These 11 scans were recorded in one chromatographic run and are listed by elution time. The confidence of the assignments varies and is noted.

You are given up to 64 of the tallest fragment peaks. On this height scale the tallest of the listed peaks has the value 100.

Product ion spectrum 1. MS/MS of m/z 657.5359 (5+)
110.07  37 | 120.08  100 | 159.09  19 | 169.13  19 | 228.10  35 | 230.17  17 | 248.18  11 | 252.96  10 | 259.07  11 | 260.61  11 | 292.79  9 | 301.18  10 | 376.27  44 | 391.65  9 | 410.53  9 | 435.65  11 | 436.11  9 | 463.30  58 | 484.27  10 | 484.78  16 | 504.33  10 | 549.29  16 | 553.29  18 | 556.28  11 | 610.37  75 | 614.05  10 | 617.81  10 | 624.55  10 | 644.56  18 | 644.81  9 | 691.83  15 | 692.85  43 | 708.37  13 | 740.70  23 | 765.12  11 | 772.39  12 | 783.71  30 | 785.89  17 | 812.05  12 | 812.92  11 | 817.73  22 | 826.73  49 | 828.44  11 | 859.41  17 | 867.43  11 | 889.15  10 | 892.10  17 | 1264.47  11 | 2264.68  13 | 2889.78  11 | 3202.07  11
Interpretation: (+229.16)-K(+229.16)HEDESEAWLHRQN(+0.98)EEPVFSK(+229.16)
Estimated probability: 0.70
Lower-ranked matches: (+229.16)-K(+229.16)HEDESEAWLHRQ(+0.98)NEEPVFSK(+229.16) (confidence 0.15); (+229.16)-K(+229.16)HEDESEAWLHRQNEEPVFSK(+229.16) isolated at M+1 (confidence 0.10)
Peaks accounted for, assuming the first:
- Imm-H, 110.07
- Imm-F, 120.08
- Imm-W, 159.09
- whole tag, 230.17
- y1, 376.27
- y2, 463.30
- b4++, 484.78
- b5++, 549.29
- y3, 610.37
- b8++, 692.85
- b14+++, 740.70
- b15+++, 783.71
- b9++, 785.89
- b16+++, 826.73
- b18+++, 892.10

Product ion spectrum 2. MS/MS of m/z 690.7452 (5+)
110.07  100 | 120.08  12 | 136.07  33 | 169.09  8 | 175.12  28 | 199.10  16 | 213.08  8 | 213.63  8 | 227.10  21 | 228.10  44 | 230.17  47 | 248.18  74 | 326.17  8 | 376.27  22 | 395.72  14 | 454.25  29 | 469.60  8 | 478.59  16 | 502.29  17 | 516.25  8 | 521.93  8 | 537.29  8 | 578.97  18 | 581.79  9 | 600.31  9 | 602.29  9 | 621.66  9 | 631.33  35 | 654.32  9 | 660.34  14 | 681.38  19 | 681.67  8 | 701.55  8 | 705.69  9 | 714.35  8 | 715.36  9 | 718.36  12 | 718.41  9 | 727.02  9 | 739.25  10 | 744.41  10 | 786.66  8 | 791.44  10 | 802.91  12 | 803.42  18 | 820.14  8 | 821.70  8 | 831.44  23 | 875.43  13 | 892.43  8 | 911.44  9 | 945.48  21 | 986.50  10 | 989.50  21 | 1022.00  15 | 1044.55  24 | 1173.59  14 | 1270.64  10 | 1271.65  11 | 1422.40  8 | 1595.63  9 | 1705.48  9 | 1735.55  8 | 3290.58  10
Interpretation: (+229.16)-SHLNHEK(+229.16)EM(+15.99)FAQDHPEVNSLEEVVR isolated at M+1
Estimated probability: 0.85
Lower-ranked matches: other (confidence 0.15)
Peaks accounted for:
- Imm-H, 110.07
- Imm-F, 120.08
- y1, 175.12
- whole tag, 230.17
- PEV internal, 326.17
- b2, 454.25
- b8+++, 478.59
- y4, 502.29
- b11+++, 600.31
- y5, 631.33
- b4, 681.38
- b14+++, 727.02
- y6, 744.41
- y7, 831.44
- y8, 945.48
- y9, 1044.55
- y10, 1173.59
- y11, 1270.64
- y11 iso1, 1271.65

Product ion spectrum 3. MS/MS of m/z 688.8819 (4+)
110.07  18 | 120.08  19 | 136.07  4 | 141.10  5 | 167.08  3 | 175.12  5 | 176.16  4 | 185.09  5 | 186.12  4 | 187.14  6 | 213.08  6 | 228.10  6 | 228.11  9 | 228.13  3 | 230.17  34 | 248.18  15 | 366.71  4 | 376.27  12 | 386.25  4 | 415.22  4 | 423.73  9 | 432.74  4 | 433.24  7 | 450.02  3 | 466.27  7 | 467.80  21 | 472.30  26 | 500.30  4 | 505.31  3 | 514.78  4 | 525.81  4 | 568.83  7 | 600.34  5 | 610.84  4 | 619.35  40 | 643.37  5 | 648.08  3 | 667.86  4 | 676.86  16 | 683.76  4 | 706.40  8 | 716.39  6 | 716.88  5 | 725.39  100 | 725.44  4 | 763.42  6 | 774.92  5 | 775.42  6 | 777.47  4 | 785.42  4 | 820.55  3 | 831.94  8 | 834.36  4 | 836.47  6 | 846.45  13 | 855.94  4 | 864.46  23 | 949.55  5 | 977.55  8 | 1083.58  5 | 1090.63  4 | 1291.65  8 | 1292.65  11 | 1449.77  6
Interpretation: NK(+229.16)FSGTILNVPDTSDNSK(+229.16)K(+229.16)
Estimated probability: 0.99
Lower-ranked matches: none close
Peaks accounted for:
- Imm-F, 120.08
- PD-CO internal, 185.09
- PD internal, 213.08
- LN internal, 228.13
- whole tag, 230.17
- y1, 376.27
- b6-H2O++, 423.73
- b6++, 432.74
- y4++, 467.80
- b2, 472.30
- y6++, 568.83
- y7++, 619.35
- b10-H2O++, 643.37
- y8-H2O++, 667.86
- y8++, 676.86
- b4, 706.40
- y9-H2O++, 716.39
- y9-NH3++, 716.88
- y9++, 725.39
- b5, 763.42
- y10++, 774.92
- y10++ iso1, 775.42
- y3, 820.55
- y11++, 831.94
- a6, 836.47
- b6-H2O, 846.45
- b6, 864.46
- a7, 949.55
- b7, 977.55
- b8, 1090.63
- y9, 1449.77

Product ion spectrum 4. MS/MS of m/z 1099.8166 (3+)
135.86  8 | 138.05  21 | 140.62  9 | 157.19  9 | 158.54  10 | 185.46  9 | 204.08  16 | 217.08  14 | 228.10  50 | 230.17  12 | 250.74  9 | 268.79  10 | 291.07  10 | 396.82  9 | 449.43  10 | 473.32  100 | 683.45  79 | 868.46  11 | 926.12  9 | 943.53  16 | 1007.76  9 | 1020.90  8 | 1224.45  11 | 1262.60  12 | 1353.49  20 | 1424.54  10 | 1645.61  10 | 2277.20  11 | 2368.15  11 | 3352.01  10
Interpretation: TREEEEDSTM(+15.99)EAGDQVSEDTVEMPLPK(+229.16)
Estimated probability: 0.90
Lower-ranked matches: none close
Peaks accounted for:
- SE internal, 217.08
- whole tag, 230.17
- y2, 473.32
- y4, 683.45
- y6, 943.53
- b10, 1224.45
- b11, 1353.49
- b12, 1424.54

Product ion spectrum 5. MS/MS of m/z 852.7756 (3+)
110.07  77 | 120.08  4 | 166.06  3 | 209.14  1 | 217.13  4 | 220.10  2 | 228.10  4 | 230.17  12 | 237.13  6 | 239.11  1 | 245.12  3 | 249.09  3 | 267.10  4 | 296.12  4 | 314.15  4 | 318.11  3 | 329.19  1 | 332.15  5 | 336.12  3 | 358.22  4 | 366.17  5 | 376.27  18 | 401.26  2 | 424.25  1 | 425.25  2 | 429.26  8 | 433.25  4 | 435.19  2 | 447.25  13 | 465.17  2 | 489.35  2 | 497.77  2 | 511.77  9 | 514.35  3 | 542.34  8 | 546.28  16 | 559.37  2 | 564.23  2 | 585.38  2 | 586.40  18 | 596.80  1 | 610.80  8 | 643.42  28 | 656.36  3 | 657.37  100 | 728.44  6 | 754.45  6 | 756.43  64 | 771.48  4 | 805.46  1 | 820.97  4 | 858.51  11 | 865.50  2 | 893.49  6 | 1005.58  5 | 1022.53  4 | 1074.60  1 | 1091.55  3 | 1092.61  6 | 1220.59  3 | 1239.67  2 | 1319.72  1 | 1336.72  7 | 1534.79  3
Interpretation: (+229.16)-GAALDVHES(-18.01)EPFSFSQGPLK(+229.16)
Estimated probability: 0.90
Lower-ranked matches: none close
Peaks accounted for:
- Imm-H, 110.07
- Imm-F, 120.08
- VH-CO internal, 209.14
- PF-CO internal, 217.13
- whole tag, 230.17
- VH internal, 237.13
- HE-CO internal, 239.11
- PF internal, 245.12
- HE-H2O internal, 249.09
- HE internal, 267.10
- S(-18.01)EP internal, 296.12
- PFS-H2O internal, 314.15
- HES(-18.01)-H2O internal, 318.11
- PFS internal, 332.15
- HES(-18.01) internal, 336.12
- b2, 358.22
- VHE internal, 366.17
- y1, 376.27
- a3, 401.26
- b3, 429.26
- VHES(-18.01) internal, 435.19
- b7++, 447.25
- HES(-18.01)E internal, 465.17
- y2, 489.35
- b8++, 511.77
- a4, 514.35
- b4, 542.34
- b9++, 546.28
- y3, 586.40
- b10++, 610.80
- y4, 643.42
- b5, 657.37
- a6, 728.44
- y5-NH3, 754.45
- b6, 756.43
- y5, 771.48
- y6, 858.51
- a7, 865.50
- b7, 893.49
- y7, 1005.58
- b8, 1022.53
- y8-H2O, 1074.60
- b9, 1091.55
- y8, 1092.61
- b10, 1220.59
- y9, 1239.67
- y10, 1336.72
- y12, 1534.79

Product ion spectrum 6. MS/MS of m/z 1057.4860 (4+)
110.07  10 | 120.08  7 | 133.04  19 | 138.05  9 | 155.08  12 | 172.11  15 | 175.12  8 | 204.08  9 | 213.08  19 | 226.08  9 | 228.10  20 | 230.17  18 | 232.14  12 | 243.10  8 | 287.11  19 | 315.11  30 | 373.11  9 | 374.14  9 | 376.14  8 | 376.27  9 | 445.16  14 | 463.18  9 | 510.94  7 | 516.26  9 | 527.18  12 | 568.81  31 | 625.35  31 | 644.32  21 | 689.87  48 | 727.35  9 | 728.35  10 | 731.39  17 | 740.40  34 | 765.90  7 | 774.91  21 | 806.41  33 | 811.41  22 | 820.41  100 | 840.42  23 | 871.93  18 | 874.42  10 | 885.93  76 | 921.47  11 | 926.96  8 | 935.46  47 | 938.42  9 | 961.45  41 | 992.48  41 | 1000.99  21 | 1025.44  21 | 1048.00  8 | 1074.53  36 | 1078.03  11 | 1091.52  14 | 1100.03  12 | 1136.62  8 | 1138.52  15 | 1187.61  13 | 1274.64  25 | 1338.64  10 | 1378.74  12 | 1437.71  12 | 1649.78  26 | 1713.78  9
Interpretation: (+229.16)-GFSK(+229.16)EELETC(+57.02)MVNQSPGC(+57.02)PDYSILSFM(+15.99)GAFHGR isolated at M+1
Estimated probability: 0.98
Lower-ranked matches: none close
Peaks accounted for:
- Imm-H, 110.07
- Imm-F, 120.08
- Imm-C(cam), 133.04
- PG internal, 155.08
- y1, 175.12
- PD internal, 213.08
- whole tag, 230.17
- y2, 232.14
- NQ internal, 243.10
- PGC(+57.02) internal, 315.11
- C(+57.02)PD internal, 373.11
- PDY internal, 376.14
- PDYS internal, 463.18
- y4, 516.26
- PGC(+57.02)PD internal, 527.18
- b6++, 568.81
- b7++, 625.35
- y6, 644.32
- b8++, 689.87
- y7-CH4SO, 727.35
- y7-CH4SO iso1, 728.35
- b9-H2O++, 731.39
- b9++, 740.40
- b10-H2O++, 811.41
- b10++, 820.41
- y8-CH4SO, 874.42
- b11++, 885.93
- b12-NH3++, 926.96
- b12++, 935.46
- y8, 938.42
- y9-CH4SO, 961.45
- b13++, 992.48
- y9, 1025.44
- b14-NH3++, 1048.00
- y10-CH4SO, 1074.53
- b15-NH3++, 1091.52
- b15++, 1100.03
- b6, 1136.62
- y10, 1138.52
- y11-CH4SO, 1187.61
- y12-CH4SO, 1274.64
- y12, 1338.64
- b8, 1378.74
- y13-CH4SO, 1437.71
- y15-CH4SO, 1649.78
- y15, 1713.78

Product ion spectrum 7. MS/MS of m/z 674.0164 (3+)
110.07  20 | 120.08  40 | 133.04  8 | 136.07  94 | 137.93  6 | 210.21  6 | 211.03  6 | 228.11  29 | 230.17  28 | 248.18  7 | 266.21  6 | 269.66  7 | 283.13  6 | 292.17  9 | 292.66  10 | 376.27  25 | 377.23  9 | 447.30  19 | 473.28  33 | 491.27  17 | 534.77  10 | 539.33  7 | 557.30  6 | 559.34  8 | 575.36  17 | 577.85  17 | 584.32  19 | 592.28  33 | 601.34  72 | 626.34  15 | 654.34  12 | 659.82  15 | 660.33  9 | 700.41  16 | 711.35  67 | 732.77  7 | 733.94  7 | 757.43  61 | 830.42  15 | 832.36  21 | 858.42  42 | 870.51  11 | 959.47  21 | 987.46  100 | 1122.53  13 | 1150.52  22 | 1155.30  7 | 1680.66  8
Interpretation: (+229.16)-FNYGFEYLGVQD(-18.01)K(+229.16)
Estimated probability: 0.90
Lower-ranked matches: none close
Peaks accounted for:
- Imm-F, 120.08
- Imm-Y, 136.07
- whole tag, 230.17
- y3-H2O++, 292.17
- y3-NH3++, 292.66
- y1, 376.27
- b1, 377.23
- y2, 473.28
- b2, 491.27
- y3-NH3, 584.32
- y3, 601.34
- a3, 626.34
- b3, 654.34
- y4, 700.41
- b4, 711.35
- y5, 757.43
- a5, 830.42
- b5, 858.42
- y6, 870.51
- a6, 959.47
- b6, 987.46
- a7, 1122.53
- b7, 1150.52

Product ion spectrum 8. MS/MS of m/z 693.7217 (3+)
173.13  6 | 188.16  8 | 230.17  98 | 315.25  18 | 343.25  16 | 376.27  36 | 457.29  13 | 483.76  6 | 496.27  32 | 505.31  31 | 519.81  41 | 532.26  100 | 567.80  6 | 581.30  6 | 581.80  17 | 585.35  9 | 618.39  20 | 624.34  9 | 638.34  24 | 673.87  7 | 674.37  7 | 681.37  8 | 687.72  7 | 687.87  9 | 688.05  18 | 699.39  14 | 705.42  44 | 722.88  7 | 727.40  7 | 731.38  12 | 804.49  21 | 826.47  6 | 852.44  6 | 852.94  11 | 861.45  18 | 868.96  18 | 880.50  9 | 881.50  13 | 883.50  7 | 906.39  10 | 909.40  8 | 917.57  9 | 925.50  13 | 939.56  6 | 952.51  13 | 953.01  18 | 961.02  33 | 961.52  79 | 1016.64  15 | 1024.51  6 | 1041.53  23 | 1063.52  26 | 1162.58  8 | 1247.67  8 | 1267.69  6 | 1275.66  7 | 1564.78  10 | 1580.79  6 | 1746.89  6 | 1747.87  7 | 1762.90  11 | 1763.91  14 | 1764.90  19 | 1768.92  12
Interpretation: (+229.16)-LNQNLNDVLVSLEK(+229.16), carrying a sodium ion in place of a proton (+21.982 Da) at an undetermined site
Estimated probability: 0.90
Lower-ranked matches: none close
Peaks accounted for:
- whole tag, 230.17
- a1, 315.25
- b1, 343.25
- y1, 376.27
- b2, 457.29
- y2, 505.31
- b3, 585.35
- y3, 618.39
- parent-H2O+++, 687.72
- parent-NH3+++, 688.05
- b4, 699.39
- y4, 705.42
- y5, 804.49
- y13++, 868.96
- y6, 917.57
- y7, 1016.64
- b7, 1063.52
- b8, 1162.58
- a9, 1247.67
- y9, 1267.69
- b9, 1275.66

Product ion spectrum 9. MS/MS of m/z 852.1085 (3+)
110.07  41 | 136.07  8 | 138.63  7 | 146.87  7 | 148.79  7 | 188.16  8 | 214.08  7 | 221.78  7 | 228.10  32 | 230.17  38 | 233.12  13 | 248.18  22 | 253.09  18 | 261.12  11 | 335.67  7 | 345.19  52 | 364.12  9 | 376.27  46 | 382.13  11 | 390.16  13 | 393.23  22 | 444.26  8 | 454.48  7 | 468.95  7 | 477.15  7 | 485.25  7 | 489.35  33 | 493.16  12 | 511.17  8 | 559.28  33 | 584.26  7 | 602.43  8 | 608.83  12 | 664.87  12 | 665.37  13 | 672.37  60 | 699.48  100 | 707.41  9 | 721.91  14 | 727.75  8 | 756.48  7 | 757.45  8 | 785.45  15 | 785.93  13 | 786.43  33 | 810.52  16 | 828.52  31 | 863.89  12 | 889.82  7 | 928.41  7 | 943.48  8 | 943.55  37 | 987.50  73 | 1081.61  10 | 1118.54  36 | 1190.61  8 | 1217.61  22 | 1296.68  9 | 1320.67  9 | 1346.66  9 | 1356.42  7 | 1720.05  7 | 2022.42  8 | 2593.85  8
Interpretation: (+229.16)-N(+0.98)VDLLSDMVQEHDEPILK(+229.16)
Estimated probability: 0.99
Lower-ranked matches: none close
Peaks accounted for:
- Imm-H, 110.07
- whole tag, 230.17
- HD internal, 253.09
- b1, 345.19
- EHD-H2O internal, 364.12
- y1, 376.27
- EHD internal, 382.13
- b2, 444.26
- y2, 489.35
- EHDE internal, 511.17
- b3, 559.28
- y3, 602.43
- b4, 672.37
- y4, 699.48
- a5, 757.45
- b5, 785.45
- y5-H2O, 810.52
- y5, 828.52
- b13++, 863.89
- b14++, 928.41
- y6, 943.55
- b7, 987.50
- b8, 1118.54
- b9, 1217.61
- y9-NH3, 1320.67

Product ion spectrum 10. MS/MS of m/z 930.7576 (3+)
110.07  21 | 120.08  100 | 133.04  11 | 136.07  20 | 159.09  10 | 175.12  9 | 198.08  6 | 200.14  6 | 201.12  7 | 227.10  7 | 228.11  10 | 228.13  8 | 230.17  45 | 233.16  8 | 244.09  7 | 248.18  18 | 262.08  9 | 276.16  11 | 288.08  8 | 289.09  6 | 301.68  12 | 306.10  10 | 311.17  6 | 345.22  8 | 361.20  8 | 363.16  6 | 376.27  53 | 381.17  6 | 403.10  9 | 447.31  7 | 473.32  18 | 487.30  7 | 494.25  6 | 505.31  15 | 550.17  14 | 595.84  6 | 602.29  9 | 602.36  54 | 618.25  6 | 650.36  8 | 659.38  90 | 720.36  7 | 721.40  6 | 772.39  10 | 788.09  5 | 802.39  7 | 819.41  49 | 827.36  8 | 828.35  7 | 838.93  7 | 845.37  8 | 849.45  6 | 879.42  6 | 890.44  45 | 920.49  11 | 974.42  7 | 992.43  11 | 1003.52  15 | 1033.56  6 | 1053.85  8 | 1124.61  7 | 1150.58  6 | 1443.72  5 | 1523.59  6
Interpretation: QVTC(+57.02)LQDFFGDDDVFIAC(+57.02)GPEK(+229.16)
Estimated probability: 0.90
Lower-ranked matches: none close
Peaks accounted for:
- Imm-F, 120.08
- Imm-C(cam), 133.04
- a2, 200.14
- VT internal, 201.12
- PE internal, 227.10
- b2, 228.13
- whole tag, 230.17
- QD internal, 244.09
- TC(+57.02) internal, 262.08
- GDD internal, 288.08
- AC(+57.02)G internal, 289.09
- y3++, 301.68
- b3-H2O, 311.17
- y1, 376.27
- GDDD internal, 403.10
- y2-H2O, 487.30
- y2, 505.31
- b5, 602.29
- y3, 602.36
- y4, 659.38
- y5-NH3, 802.39
- y5, 819.41
- b7-H2O, 827.36
- b7-NH3, 828.35
- b7, 845.37
- y6, 890.44
- b8-H2O, 974.42
- b8, 992.43
- y7, 1003.52
- y8, 1150.58
- b13-H2O, 1523.59

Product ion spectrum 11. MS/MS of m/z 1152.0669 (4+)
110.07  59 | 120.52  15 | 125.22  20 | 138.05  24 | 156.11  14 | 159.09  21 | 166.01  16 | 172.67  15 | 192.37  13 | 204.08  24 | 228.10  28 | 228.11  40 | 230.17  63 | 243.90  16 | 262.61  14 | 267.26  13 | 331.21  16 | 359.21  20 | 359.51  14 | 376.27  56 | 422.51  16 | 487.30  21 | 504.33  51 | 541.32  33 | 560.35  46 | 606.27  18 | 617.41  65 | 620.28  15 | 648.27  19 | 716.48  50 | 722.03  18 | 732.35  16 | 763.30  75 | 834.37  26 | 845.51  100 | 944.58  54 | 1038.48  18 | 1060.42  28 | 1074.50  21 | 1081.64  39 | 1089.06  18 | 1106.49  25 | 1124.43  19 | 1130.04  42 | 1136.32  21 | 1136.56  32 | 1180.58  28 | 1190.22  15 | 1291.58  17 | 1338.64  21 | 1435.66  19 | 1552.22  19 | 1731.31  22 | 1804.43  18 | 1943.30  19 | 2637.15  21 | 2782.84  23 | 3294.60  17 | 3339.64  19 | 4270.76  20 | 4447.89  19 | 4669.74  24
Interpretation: (+229.16)-EC(+57.02)EDVM(+15.99)DWINDK(+229.16)EAIVTSEELGQDLEHVEVLQK(+229.16) isolated at M+1
Estimated probability: 0.85
Lower-ranked matches: other (confidence 0.15)
Peaks accounted for:
- Imm-H, 110.07
- Imm-W, 159.09
- whole tag, 230.17
- a1, 331.21
- b1, 359.21
- y1, 376.27
- y2-NH3, 487.30
- y2, 504.33
- y7++, 541.32
- y3, 617.41
- a3, 620.28
- b3, 648.27
- y4, 716.48
- b4, 763.30
- y5, 845.51
- y6, 944.58
- b7-CH4SO, 1060.42
- y7, 1081.64
- b7, 1124.43

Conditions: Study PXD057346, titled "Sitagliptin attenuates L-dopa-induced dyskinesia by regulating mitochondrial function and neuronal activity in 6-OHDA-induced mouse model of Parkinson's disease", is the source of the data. The biological source of the sample is Mus musculus. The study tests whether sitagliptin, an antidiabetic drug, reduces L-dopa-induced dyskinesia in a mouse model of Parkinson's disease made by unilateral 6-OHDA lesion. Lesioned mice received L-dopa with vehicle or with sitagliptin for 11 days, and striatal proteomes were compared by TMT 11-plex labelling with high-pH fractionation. Sample details: run type: fraction series; material: striatum; mixed conditions: vehicle + L-dopa and sitagliptin + L-dopa; fraction: fraction 11. The sample was digested using trypsin. Peptides were fragmented with HCD and the spectra were recorded on Orbitrap Exploris 240.